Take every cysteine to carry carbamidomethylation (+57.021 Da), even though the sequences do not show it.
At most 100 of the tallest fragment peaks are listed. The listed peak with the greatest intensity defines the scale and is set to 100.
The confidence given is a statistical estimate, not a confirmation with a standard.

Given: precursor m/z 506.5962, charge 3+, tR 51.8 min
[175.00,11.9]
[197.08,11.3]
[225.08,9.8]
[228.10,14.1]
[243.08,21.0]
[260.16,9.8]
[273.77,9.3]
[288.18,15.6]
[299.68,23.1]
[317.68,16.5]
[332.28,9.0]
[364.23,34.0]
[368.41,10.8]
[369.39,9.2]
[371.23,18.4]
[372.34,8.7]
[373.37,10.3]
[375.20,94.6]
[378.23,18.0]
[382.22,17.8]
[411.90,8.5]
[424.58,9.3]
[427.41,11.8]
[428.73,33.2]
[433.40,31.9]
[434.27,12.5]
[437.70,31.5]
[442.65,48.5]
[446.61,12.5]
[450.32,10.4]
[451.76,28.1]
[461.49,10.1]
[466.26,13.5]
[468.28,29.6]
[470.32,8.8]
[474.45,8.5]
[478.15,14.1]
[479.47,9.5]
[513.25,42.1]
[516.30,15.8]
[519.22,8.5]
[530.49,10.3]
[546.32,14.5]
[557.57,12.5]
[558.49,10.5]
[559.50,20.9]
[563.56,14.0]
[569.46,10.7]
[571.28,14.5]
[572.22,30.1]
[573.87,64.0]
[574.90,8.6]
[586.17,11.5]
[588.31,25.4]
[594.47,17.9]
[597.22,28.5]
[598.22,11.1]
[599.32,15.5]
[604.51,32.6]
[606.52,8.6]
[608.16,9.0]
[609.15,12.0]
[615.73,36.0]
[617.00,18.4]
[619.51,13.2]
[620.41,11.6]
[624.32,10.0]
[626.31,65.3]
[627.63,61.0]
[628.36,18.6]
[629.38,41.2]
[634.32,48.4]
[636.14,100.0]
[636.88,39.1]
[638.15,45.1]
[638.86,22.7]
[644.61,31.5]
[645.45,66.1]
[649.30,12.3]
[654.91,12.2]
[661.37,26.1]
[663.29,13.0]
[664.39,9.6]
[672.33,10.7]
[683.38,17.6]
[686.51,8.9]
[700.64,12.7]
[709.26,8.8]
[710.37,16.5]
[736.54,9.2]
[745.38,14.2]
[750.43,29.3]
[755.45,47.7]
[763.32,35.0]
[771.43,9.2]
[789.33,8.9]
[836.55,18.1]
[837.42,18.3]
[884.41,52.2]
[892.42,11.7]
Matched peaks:
175.00	y1
288.18	y2
375.20	y3
378.23	b6²⁺
382.22	y6²⁺ or b3-H2O
442.65	b7²⁺
513.25	b4
572.22	b9²⁺
615.73	b10²⁺
624.32	y10²⁺
626.31	b5
634.32	y5
672.33	b11²⁺
755.45	b6
763.32	y6
884.41	b7
892.42	y7
Match: NRELLEEMQSLR (99%)
Elemental formula: C62H108N20O22S
Calculated mass: 1516.7668 Da
Precursor error: -0.0 ppm
Backbone bonds with an ion: 8 of 11
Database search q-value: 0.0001
Protein: Serine/threonine-protein kinase MRCK beta (Cdc42bpb, Q7TT50)
Protein positions: 918-929
Taxon: Mus musculus

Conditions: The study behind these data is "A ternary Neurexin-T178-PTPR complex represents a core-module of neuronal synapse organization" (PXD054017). The study's record names Mus musculus and Rattus norvegicus. Sample details: material: brain membrane fraction; genotype: NRX3 knockout; treatment: affinity purification with anti-NRX3; method: Orbitrap Elite, CID top10. The proteins had been digested by trypsin. Fragmentation mode: CID. Low-resolution MS/MS; allow 0.5 m/z on fragment masses.